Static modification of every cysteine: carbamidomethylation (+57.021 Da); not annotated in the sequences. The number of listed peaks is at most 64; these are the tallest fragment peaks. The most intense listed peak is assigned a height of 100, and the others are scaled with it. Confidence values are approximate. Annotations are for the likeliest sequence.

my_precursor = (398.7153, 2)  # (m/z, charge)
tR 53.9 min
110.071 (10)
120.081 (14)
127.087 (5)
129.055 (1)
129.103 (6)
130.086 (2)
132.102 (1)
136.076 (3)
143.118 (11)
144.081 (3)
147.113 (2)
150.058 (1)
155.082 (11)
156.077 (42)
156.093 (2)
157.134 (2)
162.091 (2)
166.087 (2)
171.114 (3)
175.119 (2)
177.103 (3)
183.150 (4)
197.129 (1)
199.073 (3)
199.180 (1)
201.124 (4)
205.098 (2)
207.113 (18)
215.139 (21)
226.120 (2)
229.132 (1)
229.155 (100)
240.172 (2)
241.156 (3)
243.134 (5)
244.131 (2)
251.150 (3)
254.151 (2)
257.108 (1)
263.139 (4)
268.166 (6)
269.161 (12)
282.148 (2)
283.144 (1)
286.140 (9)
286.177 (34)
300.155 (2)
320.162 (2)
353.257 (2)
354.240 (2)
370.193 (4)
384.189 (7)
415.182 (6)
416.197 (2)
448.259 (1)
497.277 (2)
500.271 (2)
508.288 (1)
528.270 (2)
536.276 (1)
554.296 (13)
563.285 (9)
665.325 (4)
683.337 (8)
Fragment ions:
| m/z | ion |
|---|---|
| 156.077 | y1 +H |
| 269.161 | y2 +I |
| 384.189 | y3 +D |
| 497.277 | y4 +I |
| 554.296 | y5 +G |
| 683.337 | y6 +E |
| 243.134 | b2 +IE |
| 300.155 | b3 +G |
| 528.270 | b5 +ID |
| 251.150 | y2-H2O |
| 536.276 | y5-H2O |
| 665.325 | y6-H2O |
| 282.148 | b3-H2O |
| 215.139 | a2 |
| 500.271 | a5 |
| 286.140 | internal GID |
| 415.182 | internal EGID |
| 110.071 | immonium H |
Peptide call: IEGIDIH, 99%
Chemical formula: C35H57N9O12
Calculated monoisotopic mass: 795.4127 Da
Error: +4.2 ppm
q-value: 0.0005
Measured neutral mass: 795.416 Da
Order not fixed by the main ion series: none

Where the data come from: Biological source: Danio rerio. The proteins were cleaved with trypsin. MS2 spectra: HCD, acquired on Orbitrap Exploris 480.